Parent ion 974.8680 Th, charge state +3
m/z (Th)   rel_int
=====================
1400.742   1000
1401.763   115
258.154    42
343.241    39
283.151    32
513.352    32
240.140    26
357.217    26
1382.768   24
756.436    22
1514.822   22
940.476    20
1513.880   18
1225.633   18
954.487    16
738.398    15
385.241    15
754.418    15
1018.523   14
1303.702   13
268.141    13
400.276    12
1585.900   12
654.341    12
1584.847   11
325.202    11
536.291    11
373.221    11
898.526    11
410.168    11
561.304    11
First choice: ISGIVDSPNAVATLAIPTAIFDQDIRPK 0.90
Molecular formula: C131H216N34O41; Theoretical neutral mass: 2921.5862 Da; Precursor mass error: -1.4 ppm; Cleavages seen: 11 of 27; Species: Corchorus olitorius; Observed mass: 2921.582 Da; Residues the ladder does not order: I1-G3, I4-A10, V11-T13, T18-I20, F21-D22, Q23-D24, R26-K28
Assignments:
| m/z | ion |
|---|---|
| 400.28 | y3 |
| 513.35 | y4 |
| 756.44 | y6 |
| 1018.52 | y8 |
| 1303.70 | y11 |
| 1400.74 | y12 |
| 1513.88 | y13 |
| 1584.85 | y14 |
| 258.15 | b3 |
| 954.49 | b10 |
| 1225.63 | b13 |
| 738.40 | y6-H2O |
| 1382.77 | y12-H2O |
| 240.14 | b3-H2O |
| 654.34 | b7-H2O |
| 357.22 | SGIV internal |
| 385.24 | VATL internal |
| 1401.76 | y12 isotope |

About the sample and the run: Origin (species): Corchorus olitorius. Recorded for this sample: strain: O-4; material: seedling. enzyme=trypsin. The measurements were made on TripleTOF 6600.